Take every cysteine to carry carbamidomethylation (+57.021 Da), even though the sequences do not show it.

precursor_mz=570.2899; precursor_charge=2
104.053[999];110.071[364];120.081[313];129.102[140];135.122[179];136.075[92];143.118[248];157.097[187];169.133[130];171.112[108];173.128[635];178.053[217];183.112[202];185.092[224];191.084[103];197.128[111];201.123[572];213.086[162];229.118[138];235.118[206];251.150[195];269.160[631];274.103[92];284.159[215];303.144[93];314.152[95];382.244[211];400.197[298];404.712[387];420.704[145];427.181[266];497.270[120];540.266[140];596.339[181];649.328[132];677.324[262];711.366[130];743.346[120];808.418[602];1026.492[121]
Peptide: ISMPDVDLHI (50%); else ISMPDVDLHL (50%)
Precursor neutral mass: 1138.565 Da
Marked peaks under the best match: y2 269.160, y3 382.244, y4 497.270, y5 596.339, y6 711.366, y7 808.418, y7^2+ 404.712, y9 1026.492, b2 201.123, y2-H2O 251.150, b2-H2O 183.112, b3-H2O 314.152, a2 173.128, internal-PD-CO 185.092, internal-PD 213.086, internal-DL 229.118, internal-PDVD 427.181, internal-PDVDL 540.266, internal-PDVDLH 677.324, imm(M) 104.053, imm(H) 110.071

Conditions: The sample comes from Mus musculus. Experimental condition: treatment: pulsed SILAC heavy lysine diet. Enzyme used for proteolysis: trypsin. Fragmentation: HCD.